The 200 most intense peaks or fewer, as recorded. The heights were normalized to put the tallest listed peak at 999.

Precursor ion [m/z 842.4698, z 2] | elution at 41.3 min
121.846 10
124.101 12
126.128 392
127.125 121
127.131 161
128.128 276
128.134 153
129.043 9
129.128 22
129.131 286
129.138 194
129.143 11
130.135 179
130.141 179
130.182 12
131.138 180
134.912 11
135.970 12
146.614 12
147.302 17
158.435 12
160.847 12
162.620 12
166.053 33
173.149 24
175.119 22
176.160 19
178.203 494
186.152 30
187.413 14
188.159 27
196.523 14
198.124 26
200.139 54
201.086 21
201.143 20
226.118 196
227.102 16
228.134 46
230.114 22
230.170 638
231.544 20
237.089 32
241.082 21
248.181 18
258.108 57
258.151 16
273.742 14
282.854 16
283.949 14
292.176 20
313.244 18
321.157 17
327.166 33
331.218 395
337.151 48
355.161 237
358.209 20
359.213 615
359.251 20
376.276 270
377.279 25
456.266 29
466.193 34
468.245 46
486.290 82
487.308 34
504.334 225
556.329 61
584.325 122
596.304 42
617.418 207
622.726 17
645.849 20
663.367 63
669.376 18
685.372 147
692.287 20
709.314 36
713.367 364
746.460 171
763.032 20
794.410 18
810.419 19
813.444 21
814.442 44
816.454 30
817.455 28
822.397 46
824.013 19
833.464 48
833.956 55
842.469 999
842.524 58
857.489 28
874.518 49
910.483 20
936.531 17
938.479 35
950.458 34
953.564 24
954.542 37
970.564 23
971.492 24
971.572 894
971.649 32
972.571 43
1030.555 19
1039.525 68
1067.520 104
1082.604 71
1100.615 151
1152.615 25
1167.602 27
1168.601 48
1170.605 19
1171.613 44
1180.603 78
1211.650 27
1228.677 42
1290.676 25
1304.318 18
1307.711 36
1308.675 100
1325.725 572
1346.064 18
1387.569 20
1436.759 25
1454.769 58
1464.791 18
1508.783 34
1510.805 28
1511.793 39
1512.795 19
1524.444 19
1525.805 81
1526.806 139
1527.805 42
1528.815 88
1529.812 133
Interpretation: (tmt)-EPQEPQELQK(tmt) - 0.99
PTMs: a TMT 6/10/11-plex tag on the N-terminus and a TMT 6/10/11-plex tag on K10
Molecular formula: C68[13C]8H124N16[15N]2O24
Calculated mass: 1682.9245 Da
Precursor error: +0.3 ppm
Matched intensity: 78%
Bond coverage: 9 of 9
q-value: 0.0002
Organism: Mus musculus
Observed mass: 1682.925 Da
What each peak is: y1 (376.276), y2 (504.334), y3 (617.418), y4 (746.460), y5 (874.518), y6 (971.572), y6(2+) (486.290), y7 (1100.615), y8 (1228.677), y9 (1325.725), y9(2+) (663.367), b1 (359.213), b2 (456.266), b3 (584.325), b4 (713.367), b5 (810.419), b6 (938.479), b7 (1067.520), b8 (1180.603), y1-NH3 (359.251), y2-NH3 (487.308), y5-NH3 (857.489), y6-H2O (953.564), y6-NH3 (954.542), y7-H2O (1082.604), y8-NH3 (1211.650), y9-H2O (1307.711), a1 (331.218), a3 (556.329), a4 (685.372), a6 (910.483), a7 (1039.525), a8 (1152.615), precursor-H2O(2+) (833.464), precursor-NH3(2+) (833.956), precursor(2+) (842.469), internal PQ-CO (198.124), internal PQ (226.118), internal EP (227.102), internal QE-CO (230.114), internal QE (258.108), internal PQE-H2O (337.151), internal PQE (355.161), internal PQEL (468.245), internal PQELQ (596.304), internal PQEPQE (709.314), intact tag (230.170), reporter (126.128), reporter (127.125), reporter (127.131), reporter (128.128), reporter (128.134), reporter (129.128), reporter (129.131), reporter (129.138), reporter (129.143), reporter (130.135), reporter (130.141), reporter (131.138), y1 M+1 (377.279), y6 M+1 (972.571)

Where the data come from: The biological source of the sample is Mus musculus. Experimental condition: run type: fraction series; material: liver; genotype: Hlcs floxed; time: 24 h fasted; tmt mix: eGFP-injected control and iCre-injected Hlcs liver knockout; fraction: 24. The digesting enzyme was trypsin. The fragmentation method was HCD, and the measurements were made on Orbitrap Fusion Lumos.